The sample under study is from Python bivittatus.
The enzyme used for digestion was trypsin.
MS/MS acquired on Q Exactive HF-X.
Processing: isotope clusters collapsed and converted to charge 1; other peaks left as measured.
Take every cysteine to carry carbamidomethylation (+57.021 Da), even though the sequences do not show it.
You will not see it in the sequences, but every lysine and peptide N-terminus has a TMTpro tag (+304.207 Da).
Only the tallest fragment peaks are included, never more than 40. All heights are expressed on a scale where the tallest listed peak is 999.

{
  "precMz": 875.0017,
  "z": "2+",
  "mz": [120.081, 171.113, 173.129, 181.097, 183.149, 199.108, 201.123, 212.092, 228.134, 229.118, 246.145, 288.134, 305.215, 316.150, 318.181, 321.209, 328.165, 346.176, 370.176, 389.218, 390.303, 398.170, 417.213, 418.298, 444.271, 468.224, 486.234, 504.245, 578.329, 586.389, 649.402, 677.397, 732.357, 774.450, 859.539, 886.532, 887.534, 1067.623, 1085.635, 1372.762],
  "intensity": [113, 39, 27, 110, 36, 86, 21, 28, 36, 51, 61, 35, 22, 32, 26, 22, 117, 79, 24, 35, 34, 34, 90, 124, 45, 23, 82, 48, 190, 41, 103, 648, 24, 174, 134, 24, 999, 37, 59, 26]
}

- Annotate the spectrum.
  246.15 -> y(2), 418.30 -> b(1), 578.33 -> b(2), 677.40 -> b(3), 774.45 -> b(4), 887.53 -> b(5), 1085.64 -> b(7), 228.13 -> y(2)-H2O, 229.12 -> y(2)-NH3, 1067.62 -> b(7)-H2O, 1372.76 -> b(10)-H2O, 390.30 -> a(1), 649.40 -> a(3), 859.54 -> a(5), 171.11 -> internal PT-CO, 173.13 -> internal SL-CO, 181.10 -> internal PT-H2O, 199.11 -> internal PT, 201.12 -> internal SL, 328.17 -> internal PTF-H2O, 346.18 -> internal PTF, 417.21 -> internal PTFA, 504.25 -> internal PTFAS, 120.08 -> imm F, 305.22 -> tag ion

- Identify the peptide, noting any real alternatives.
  {"ICVPIPTFASLNL": "99%"}

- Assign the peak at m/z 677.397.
  At m/z 677.397 the ion is b(3), which denotes the first 3 residues (ICV), charge 1+.

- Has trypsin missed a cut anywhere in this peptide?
  It has none.